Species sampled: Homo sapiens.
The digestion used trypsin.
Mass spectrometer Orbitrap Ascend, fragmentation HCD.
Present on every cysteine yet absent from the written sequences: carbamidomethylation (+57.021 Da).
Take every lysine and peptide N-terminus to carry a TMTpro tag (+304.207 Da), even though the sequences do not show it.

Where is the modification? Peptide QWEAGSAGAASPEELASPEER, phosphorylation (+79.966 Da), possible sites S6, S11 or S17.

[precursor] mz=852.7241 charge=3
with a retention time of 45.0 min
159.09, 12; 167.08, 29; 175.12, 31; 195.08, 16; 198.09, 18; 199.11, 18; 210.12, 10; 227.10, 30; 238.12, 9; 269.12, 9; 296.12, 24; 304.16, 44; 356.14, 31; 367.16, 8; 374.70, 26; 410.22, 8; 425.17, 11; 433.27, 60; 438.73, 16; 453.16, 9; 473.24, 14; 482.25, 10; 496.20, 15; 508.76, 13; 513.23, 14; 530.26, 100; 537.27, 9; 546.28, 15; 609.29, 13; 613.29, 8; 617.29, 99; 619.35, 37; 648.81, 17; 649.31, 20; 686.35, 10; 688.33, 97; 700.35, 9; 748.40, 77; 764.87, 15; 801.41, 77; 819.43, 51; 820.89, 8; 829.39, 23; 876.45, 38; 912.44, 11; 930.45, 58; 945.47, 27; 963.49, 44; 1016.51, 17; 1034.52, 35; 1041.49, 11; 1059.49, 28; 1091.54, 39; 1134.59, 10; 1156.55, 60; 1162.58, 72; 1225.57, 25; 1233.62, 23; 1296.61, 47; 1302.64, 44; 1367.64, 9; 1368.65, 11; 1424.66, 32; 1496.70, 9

The modified residue is S11: QWEAGSAGAAS[Phospho]PEELASPEER. The fragment evidence, b6 at 963.49, b8 at 1091.54 and b9 at 1162.58, agrees with S11 but not with S6. Agreement with y5 at 617.29, y6 at 688.33 and y10 at 1156.55 is found for S11 but not for S17.

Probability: 0.99
Labelled peaks: y1 (175.12); y2 (304.16); y4 (530.26); y5 (617.29); y6 (688.33); y7 (801.41); y8 (930.45); y9 (1059.49); y10 (1156.55); b1 (433.27); b2 (619.35); b3 (748.40); b4 (819.43); b5 (876.45); b6 (963.49); b7 (1034.52); b8 (1091.54); b9 (1162.58); b10 (1233.62); y4-NH3 (513.23); y8-H2O (912.44); y9-H2O (1041.49); y11-H3PO4 (1225.57); y11-H3PO4^2+ (613.29); y12-H3PO4 (1296.61); y12-H3PO4^2+ (648.81); y13-H3PO4 (1367.64); y14-H3PO4 (1424.66); b6-H2O (945.47); b7-H2O (1016.51); b11-H3PO4 (1302.64); a9 (1134.59); internal PE-CO (199.11); internal PE (227.10); internal PEE (356.14); immonium W (159.09); y12-H3PO4^2+ iso1 (649.31); y13-H3PO4 iso1 (1368.65)